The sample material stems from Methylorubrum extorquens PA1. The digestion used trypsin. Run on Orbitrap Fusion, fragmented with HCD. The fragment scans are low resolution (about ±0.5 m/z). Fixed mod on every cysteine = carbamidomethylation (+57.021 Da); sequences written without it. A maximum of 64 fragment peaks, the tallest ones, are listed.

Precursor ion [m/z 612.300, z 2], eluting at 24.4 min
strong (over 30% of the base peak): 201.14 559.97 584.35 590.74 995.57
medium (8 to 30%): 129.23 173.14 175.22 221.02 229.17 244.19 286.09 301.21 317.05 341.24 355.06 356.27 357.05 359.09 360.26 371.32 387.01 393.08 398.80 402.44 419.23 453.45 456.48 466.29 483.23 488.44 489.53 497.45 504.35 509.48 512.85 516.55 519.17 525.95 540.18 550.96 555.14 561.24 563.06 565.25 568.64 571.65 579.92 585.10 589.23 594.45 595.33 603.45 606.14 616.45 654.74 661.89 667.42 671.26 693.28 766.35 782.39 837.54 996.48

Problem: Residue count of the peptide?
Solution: 12 residues long.

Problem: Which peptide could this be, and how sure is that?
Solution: VEGTAVYDANGK
Posterior probability: 0.99
Other possibilities: nothing close

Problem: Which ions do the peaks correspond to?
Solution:
y(1)-H2O	129.23
a(2)	201.14
b(2)	229.17
b(3)	286.09
y(3)-NH3	301.21
y(4)-H2O	371.32
y(8)++	419.23
y(5)	504.35
y(11)++	563.06
prec-H2O++	603.45
y(6)	667.42
y(7)	766.35
y(8)	837.54
y(10)	995.57
y(10) isotope	996.48

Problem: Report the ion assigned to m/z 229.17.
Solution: m/z 229.17 is identified as b(2), representing the first 2 residues (VE), charge 1+.

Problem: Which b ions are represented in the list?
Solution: b2 and b3.

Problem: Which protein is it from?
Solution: PRC-barrel domain protein (TK0001_5058, A0A1P8QJI8), residues 20 to 31 (shared; other genes: 1).

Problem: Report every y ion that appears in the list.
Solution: y5, y6, y7, y8, y10 and y11.